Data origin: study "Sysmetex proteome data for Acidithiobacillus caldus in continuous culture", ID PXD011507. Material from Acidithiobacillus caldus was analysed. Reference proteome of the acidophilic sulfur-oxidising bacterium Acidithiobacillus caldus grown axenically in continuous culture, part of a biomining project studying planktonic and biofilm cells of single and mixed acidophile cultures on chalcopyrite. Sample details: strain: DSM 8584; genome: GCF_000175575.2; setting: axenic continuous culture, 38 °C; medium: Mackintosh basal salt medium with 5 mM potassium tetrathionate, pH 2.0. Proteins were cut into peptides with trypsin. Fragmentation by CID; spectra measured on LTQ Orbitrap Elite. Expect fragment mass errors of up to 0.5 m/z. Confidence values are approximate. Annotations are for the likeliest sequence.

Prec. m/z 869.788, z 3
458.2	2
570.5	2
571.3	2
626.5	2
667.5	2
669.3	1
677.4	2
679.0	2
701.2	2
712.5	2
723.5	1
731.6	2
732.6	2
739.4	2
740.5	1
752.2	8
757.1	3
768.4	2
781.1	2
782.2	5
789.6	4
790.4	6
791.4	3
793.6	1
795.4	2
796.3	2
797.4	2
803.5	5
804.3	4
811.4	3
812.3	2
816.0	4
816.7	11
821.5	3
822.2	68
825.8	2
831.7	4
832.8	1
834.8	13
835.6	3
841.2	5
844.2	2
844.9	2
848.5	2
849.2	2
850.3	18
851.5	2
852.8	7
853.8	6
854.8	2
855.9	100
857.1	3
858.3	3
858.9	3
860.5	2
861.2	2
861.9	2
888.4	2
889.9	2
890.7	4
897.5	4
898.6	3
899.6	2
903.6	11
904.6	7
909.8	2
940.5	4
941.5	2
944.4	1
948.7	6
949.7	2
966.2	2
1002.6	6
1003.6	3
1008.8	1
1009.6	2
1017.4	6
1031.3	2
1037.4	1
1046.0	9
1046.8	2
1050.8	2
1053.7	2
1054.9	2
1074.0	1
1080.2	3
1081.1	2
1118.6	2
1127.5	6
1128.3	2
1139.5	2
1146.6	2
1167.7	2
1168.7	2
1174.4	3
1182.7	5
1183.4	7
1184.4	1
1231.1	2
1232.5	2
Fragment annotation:
m/z 677.4: y6
m/z 752.2: y20³⁺
m/z 790.4: y7
m/z 791.4: y7 M+1
m/z 811.4: b7
m/z 812.3: b7 M+1
m/z 822.2: y22³⁺
m/z 834.8: y15²⁺
m/z 903.6: y8
m/z 904.6: y8 M+1
m/z 940.5: b8
m/z 941.5: b8 M+1
m/z 948.7: y17²⁺
m/z 1002.6: y9
m/z 1003.6: y9 M+1
m/z 1046.0: y19²⁺
Best match: (+43.01)-TPIYGHVEPGLFNHVILEVMNGK (0.80); alternatively another sequence or form (0.20)